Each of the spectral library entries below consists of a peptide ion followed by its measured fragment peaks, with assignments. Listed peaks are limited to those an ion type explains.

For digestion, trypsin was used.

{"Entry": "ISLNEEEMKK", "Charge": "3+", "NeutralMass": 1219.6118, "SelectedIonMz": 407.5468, "peak_list": [[86.100, 89, "Imm-L/I"], [147.117, 14, "y(1)"], [173.132, 100, "a(2)"], [201.127, 19, "b(2)"], [275.213, 16, "y(2)"], [373.141, 14, "internal NEE"], [454.217, 11, "y(7)(2+)"], [502.182, 8, "internal NEEE"], [517.279, 11, "y(4)-18"], [518.259, 8, "y(4)-17"], [535.296, 11, "y(4)"], [664.329, 27, "y(5)"], [775.369, 9, "y(6)-18"], [793.363, 22, "y(6)"], [889.422, 5, "y(7)-18"], [890.387, 27, "y(7)-17"], [907.434, 30, "y(7)"]]}
ID confidence: confident, 99%